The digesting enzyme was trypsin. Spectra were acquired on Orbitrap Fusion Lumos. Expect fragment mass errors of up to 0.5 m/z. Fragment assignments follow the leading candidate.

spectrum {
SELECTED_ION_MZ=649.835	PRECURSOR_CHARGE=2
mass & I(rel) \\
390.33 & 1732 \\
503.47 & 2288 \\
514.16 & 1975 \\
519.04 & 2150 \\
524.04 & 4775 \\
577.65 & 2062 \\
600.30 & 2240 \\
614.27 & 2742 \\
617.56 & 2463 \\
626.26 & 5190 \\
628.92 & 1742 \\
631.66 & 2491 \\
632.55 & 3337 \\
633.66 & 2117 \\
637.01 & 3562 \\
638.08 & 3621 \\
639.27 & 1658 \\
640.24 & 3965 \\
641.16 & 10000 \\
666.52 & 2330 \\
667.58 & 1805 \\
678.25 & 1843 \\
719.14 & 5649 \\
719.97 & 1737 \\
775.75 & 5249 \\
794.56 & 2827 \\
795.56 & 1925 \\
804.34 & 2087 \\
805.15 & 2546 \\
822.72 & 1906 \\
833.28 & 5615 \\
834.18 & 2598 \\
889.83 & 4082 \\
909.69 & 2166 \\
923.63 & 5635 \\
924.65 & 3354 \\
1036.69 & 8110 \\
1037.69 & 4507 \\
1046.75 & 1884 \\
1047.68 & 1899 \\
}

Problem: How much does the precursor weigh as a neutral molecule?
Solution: The m/z less the proton mass (1.00728), all multiplied by 2, is 1297.655 Da.

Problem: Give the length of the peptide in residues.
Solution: 10 amino acid residues.

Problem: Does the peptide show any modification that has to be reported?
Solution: No reportable modification.

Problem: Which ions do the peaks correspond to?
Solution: 390.33 y3 +QDK, 503.47 y4 +I, 666.52 y5 +Y, 794.56 y6 +Q, 923.63 y7 +E, 1036.69 y8 +I, 519.04 y8++, 909.69 b7, 641.16 precursor-H2O++, 924.65 y7 M+1

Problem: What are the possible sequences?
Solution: VYIEQYIQDK
Assignment confidence: 99%
Next best: n/a

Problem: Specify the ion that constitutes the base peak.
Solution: The peak at m/z 641.16 is the ion precursor-H2O++, which here means the whole peptide after loss of water.

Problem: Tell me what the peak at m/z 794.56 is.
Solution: m/z 794.56 = y6; the last 6 residues (QYIQDK), charge 1+.

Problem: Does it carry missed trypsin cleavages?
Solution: None.

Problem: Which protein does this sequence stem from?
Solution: phosphoglucomutase (alpha-D-glucose-1,6-bisphosphate-dependent) (SELMODRAFT_270074, D8TDK3), residues 540 to 549; number of other genes with the same peptide: 1.